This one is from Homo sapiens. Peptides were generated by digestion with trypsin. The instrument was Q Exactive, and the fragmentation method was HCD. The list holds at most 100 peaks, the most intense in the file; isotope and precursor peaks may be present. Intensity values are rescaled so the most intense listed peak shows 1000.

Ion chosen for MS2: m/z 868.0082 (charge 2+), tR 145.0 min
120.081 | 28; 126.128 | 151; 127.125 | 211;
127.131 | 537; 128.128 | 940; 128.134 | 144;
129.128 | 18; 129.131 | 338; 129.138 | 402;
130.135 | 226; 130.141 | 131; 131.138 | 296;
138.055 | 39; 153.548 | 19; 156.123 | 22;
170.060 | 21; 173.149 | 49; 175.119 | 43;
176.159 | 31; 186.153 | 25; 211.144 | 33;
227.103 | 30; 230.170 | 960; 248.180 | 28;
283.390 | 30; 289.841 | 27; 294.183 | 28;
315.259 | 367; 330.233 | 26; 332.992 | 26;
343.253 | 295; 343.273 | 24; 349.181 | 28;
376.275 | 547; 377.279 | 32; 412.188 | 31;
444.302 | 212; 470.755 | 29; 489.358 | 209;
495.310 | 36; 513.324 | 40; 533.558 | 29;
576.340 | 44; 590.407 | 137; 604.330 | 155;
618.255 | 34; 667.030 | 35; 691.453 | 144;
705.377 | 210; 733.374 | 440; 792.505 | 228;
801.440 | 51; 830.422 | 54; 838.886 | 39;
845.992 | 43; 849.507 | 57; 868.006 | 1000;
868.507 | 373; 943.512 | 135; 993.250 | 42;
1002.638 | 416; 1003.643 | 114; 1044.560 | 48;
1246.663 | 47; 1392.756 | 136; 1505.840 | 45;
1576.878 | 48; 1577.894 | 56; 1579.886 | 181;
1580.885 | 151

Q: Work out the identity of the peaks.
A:
376.275 → y1
489.358 → y2
590.407 → y3
691.453 → y4
792.505 → y5
1002.638 → y7
1392.756 → y10
343.253 → b1
444.302 → b2
604.330 → b3
733.374 → b4
830.422 → b5
943.512 → b6
1044.560 → b7
1246.663 → b9
315.259 → a1
576.340 → a3
705.377 → a4
868.006 → parent++
211.144 → int(PI)
227.103 → int(EP)
230.170 → intact tag
126.128 → reporter
127.125 → reporter
127.131 → reporter
128.128 → reporter
128.134 → reporter
129.128 → reporter
129.131 → reporter
129.138 → reporter
130.135 → reporter
130.141 → reporter
131.138 → reporter
377.279 → y1 isotope
868.507 → parent++ isotope
1003.643 → y7 isotope

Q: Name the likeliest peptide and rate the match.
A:
1. (tmt)-ITC(cam)EPITTTLK(tmt) | 0.99

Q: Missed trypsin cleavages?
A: Count: 0.